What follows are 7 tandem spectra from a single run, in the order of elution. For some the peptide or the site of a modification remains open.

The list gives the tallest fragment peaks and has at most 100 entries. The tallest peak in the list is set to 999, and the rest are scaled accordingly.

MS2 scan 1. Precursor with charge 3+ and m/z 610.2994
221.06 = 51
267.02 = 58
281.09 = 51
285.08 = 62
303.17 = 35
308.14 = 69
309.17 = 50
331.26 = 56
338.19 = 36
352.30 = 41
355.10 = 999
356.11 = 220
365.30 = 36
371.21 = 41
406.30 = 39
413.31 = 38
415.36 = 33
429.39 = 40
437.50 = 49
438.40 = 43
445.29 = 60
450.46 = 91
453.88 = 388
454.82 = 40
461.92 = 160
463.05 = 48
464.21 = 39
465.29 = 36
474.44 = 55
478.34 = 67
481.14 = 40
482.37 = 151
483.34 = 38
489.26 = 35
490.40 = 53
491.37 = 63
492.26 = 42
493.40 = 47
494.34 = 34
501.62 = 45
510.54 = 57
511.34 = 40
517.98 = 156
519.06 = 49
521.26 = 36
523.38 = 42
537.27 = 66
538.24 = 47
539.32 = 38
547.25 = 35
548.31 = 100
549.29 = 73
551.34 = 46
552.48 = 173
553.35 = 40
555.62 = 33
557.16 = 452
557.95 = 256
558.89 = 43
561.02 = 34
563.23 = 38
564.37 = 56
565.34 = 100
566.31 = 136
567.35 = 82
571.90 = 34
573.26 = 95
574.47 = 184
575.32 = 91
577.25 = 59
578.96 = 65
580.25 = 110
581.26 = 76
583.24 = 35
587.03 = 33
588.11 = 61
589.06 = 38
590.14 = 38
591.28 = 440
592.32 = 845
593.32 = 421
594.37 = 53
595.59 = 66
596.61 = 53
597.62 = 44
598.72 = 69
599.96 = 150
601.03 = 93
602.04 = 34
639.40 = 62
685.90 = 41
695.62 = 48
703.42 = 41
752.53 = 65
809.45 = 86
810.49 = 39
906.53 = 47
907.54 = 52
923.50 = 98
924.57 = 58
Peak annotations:
639.40	y(7)
809.45	y(9)
453.88	y(10)^2
482.37	y(11)^2
517.98	y(12)^2
537.27	b(6)
923.50	b(11)
355.10	y(4)-NH3
356.11	y(4)-NH3 isotope
810.49	y(9) isotope
924.57	b(11) isotope
What it could be:
#1 VGPP(+15.99)GP(+15.99)SGNAGPP(+15.99)GPP(+15.99)GPAGK, very low, 20%
#2 VGP(+15.99)P(+15.99)GPSGNAGPP(+15.99)GPP(+15.99)GPAGK, very low, 5%

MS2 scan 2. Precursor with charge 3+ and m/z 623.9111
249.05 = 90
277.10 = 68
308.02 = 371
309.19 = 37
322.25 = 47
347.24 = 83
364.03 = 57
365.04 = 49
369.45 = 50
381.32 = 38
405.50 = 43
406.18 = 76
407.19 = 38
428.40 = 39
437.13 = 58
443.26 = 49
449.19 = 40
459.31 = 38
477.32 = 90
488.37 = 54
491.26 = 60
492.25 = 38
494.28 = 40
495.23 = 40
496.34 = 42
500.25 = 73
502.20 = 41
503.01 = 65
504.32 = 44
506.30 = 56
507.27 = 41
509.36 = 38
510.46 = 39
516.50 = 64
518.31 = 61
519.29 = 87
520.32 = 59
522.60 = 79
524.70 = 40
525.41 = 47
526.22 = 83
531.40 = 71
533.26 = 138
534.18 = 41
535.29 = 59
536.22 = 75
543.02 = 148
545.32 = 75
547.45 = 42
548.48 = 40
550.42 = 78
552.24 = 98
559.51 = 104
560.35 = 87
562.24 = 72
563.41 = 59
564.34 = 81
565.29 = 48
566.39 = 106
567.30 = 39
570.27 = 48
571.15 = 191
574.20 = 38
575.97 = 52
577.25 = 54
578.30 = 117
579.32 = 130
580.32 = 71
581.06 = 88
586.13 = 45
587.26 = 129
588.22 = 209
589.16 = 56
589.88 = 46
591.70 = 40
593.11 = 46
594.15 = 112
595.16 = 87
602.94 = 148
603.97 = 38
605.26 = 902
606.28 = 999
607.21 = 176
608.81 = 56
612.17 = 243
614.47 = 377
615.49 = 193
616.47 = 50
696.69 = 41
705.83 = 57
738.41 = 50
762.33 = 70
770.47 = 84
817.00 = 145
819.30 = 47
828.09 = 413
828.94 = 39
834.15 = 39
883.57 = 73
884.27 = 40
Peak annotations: nothing assigned
What it could be: unassigned

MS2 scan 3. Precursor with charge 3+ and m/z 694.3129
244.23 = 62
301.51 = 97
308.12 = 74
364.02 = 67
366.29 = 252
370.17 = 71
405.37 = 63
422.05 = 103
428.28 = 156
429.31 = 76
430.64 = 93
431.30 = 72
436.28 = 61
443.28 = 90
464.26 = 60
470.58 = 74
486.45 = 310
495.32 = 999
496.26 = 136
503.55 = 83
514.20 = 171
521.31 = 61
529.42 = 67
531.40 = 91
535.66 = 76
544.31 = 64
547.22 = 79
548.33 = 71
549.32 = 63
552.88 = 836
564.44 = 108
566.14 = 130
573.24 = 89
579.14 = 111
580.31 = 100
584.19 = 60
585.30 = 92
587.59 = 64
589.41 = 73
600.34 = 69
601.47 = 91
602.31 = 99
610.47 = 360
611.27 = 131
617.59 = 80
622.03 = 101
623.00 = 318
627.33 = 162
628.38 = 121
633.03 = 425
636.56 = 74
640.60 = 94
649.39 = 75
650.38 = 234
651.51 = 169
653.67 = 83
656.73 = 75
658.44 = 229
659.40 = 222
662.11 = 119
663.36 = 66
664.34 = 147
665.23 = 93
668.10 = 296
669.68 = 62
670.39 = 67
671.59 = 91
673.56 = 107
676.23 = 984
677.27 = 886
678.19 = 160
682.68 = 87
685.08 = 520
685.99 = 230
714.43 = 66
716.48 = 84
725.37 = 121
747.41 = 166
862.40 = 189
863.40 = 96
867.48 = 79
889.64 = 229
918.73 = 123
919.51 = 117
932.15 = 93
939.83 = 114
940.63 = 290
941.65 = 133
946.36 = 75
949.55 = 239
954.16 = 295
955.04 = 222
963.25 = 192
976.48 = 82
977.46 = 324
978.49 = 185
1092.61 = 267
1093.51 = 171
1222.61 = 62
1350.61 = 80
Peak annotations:
531.40	y(4)
602.31	y(5)
366.29	y(6)^2
495.32	y(8)^2
552.88	y(9)^2
610.47	y(10)^2
668.10	y(11)^2
725.37	y(12)^2
867.48	y(14)^2
633.03	y(15)^3
747.41	b(6)
862.40	b(7)
977.46	b(8)
1092.61	b(9)
1350.61	b(11)
676.23	b(11)^2
889.64	b(15)^2
954.16	b(16)^2
443.28	y(3)-NH3
514.20	y(4)-NH3
585.30	y(5)-NH3
714.43	y(6)-NH3
486.45	y(8)-H2O^2
863.40	b(7) isotope
978.49	b(8) isotope
1093.51	b(9) isotope
What it could be:
#1 IAYQRN(+0.98)DDDEEEAARER, high, 98%
Intensity explained: 44% | Order not fixed by the main ion series: I1-A2, Q4-R5, A14-R15

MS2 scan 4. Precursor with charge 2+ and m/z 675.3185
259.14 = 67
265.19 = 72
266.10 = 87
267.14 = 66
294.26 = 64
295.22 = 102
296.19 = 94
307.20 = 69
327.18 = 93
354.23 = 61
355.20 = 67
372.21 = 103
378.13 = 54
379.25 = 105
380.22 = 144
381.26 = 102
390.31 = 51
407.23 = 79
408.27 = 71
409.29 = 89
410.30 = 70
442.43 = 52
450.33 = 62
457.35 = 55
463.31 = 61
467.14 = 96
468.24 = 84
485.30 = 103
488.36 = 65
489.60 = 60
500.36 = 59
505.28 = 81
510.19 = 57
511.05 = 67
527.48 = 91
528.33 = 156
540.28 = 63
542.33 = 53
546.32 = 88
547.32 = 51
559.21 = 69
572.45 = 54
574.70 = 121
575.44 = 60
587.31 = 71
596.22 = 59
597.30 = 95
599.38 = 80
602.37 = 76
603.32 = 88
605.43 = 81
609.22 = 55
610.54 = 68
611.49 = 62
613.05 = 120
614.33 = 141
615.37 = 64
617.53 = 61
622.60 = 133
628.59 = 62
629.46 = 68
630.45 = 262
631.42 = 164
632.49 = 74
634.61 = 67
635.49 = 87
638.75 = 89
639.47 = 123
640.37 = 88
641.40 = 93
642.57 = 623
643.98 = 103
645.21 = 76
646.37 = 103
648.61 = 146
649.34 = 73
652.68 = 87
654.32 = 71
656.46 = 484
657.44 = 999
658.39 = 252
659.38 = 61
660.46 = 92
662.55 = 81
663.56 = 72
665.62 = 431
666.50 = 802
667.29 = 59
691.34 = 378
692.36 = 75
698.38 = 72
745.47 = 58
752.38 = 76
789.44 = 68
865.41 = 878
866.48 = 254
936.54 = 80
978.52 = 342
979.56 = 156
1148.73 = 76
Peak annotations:
307.20	y(2)
463.31	y(4)
691.34	y(7)
865.41	y(8)
978.52	y(9)
546.32	y(10)^2
1148.73	y(11)
259.14	b(3)
372.21	b(4)
485.30	b(5)
559.21	y(5)-H2O
354.23	b(4)-H2O
355.20	b(4)-NH3
641.40	b(6)-H2O
698.38	b(7)-H2O
457.35	a(5)
666.50	prec-H2O^2
692.36	y(7) isotope
866.48	y(8) isotope
979.56	y(9) isotope
What it could be:
#1 SNGLIC(+71.04)GGNGVC(+57.02)K, medium, 75%

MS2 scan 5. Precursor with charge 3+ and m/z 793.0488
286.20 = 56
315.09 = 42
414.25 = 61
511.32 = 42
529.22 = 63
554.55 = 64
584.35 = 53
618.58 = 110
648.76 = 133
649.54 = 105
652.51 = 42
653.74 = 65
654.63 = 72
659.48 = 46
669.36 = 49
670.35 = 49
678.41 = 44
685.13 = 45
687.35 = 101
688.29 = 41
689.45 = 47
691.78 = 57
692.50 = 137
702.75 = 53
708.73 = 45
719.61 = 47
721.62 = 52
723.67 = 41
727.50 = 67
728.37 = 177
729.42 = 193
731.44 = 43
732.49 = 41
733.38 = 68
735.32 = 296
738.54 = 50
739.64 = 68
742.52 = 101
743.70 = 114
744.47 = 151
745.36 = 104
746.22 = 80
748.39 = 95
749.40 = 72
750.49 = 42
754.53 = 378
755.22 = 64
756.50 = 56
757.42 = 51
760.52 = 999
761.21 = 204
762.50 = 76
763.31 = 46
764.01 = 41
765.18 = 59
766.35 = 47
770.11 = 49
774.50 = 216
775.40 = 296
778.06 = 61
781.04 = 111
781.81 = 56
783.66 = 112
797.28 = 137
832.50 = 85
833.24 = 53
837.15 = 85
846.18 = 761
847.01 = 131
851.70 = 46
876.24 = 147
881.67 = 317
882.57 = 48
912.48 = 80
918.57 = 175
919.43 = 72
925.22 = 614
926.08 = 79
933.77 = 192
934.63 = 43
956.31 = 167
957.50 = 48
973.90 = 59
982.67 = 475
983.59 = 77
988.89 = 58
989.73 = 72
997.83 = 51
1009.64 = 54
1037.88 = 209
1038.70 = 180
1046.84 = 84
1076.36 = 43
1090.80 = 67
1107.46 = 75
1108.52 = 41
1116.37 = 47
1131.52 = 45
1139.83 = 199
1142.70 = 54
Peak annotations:
742.52	y(7)
618.58	y(11)^2
846.18	y(15)^2
881.67	y(16)^2
925.22	y(17)^2
982.67	y(18)^2
1046.84	y(19)^2
1139.83	y(21)^2
286.20	b(3)
414.25	b(4)
529.22	b(5)
687.35	b(7)
744.47	b(21)^3
912.48	y(9)-H3PO4
1009.64	y(10)-H3PO4
748.39	y(14)-H3PO4^2
837.15	y(15)-H2O^2
832.50	y(16)-H3PO4^2
876.24	y(17)-H3PO4^2
933.77	y(18)-H3PO4^2
735.32	b(14)^2 or y(20)-H2O^3
797.28	y(14)^2 or y(15)-H3PO4^2
760.52	prec-H3PO4^3
688.29	b(7) isotope
What it could be:
#1 VGEQDSAPTQEKPTS(+79.97)PGKAIEK, fairly high, 85%
Intensity explained: 46% | Order not fixed by the main ion series: G2-E3, P8-E11, K12-S15, P16-E21

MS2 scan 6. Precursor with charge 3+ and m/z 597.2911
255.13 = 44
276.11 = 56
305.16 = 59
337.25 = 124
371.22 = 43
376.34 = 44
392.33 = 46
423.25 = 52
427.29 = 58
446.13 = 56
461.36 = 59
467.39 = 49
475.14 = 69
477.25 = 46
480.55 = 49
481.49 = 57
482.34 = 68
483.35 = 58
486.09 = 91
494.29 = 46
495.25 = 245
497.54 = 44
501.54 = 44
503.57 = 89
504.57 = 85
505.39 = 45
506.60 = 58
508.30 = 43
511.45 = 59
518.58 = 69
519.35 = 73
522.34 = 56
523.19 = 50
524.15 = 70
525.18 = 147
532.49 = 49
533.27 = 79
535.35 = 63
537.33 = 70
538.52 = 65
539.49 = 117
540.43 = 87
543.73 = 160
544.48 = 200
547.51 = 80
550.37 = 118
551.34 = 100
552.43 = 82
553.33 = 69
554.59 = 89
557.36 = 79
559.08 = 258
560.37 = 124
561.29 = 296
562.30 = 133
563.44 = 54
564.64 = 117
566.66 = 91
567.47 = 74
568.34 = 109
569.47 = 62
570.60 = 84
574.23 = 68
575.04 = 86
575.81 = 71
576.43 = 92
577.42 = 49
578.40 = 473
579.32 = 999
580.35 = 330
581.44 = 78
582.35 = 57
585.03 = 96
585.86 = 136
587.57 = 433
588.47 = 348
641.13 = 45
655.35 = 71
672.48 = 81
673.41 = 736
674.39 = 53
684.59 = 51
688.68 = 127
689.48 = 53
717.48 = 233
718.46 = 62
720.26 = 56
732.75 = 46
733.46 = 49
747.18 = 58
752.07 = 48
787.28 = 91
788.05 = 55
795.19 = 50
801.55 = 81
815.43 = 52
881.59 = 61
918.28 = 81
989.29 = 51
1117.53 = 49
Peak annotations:
576.43	y(6)
673.41	y(7)
337.25	y(7)^2
801.55	y(8)
522.34	y(11)^2
579.32	y(12)^2
446.13	b(5)
561.29	b(6)
918.28	b(10)
495.25	b(11)^2
1117.53	b(12)
550.37	b(12)-H2O^2
562.30	b(6) isotope
674.39	y(7) isotope
What it could be:
#1 LSSSADAN(+0.98)GNAQPSSLAAK, medium, 80%

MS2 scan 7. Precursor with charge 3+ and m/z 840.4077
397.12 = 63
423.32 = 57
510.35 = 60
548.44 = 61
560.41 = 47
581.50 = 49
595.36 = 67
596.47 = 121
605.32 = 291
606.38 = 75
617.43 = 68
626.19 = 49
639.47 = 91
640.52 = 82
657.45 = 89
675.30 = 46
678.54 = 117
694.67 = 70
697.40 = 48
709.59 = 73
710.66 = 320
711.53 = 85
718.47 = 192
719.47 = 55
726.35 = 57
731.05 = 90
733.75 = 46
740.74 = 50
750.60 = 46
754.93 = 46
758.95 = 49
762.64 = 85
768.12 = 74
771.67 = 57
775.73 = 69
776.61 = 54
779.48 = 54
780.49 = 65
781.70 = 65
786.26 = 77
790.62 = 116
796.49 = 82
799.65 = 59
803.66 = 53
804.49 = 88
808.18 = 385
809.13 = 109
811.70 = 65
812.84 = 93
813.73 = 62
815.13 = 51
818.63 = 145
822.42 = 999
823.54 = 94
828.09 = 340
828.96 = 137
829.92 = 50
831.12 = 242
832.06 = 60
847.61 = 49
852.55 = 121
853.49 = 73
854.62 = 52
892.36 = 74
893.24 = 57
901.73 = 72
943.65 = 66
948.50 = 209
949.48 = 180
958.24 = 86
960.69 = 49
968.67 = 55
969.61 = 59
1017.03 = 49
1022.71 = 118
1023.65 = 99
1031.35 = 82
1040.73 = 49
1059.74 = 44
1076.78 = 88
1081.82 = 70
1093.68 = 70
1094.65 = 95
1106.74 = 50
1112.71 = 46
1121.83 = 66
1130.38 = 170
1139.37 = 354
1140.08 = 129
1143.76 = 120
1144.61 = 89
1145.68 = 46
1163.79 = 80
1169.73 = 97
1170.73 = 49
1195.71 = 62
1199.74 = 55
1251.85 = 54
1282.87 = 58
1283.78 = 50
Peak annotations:
548.44	y(5)
605.32	y(6)
718.47	y(7)
948.50	y(9)
1076.78	y(10)
1139.37	y(21)^2
958.24	b(17)^2
1143.76	b(21)^2
828.09	b(15)-H2O^2
606.38	y(6) isotope
719.47	y(7) isotope
What it could be:
#1 LKPFFEGM(+15.99)SQ(+0.98)SSSQTEIGSLNSK, low, 45%
#2 LKPFFEGM(+15.99)SQSSSQ(+0.98)TEIGSLNSK, very low, 25%
#3 LKPFFEGM(+15.99)SQSSSQTEIGSLNSK picked at isotope +1, very low, 10%
#4 LKP(+15.99)FFEGMSQ(+0.98)SSSQTEIGSLNSK, very low, 10%

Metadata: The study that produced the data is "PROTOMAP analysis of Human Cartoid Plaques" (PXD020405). Sample: Homo sapiens. Sample details: material: carotid atherosclerotic plaque tissue; clinical group: carotid atherosclerosis; method: SDS-PAGE in-gel tryptic digest, label-free LC-MS/MS; fraction: gel band 4. enzyme=trypsin. Fragmentation used: CID. Fragment m/z values are accurate only to about 0.5.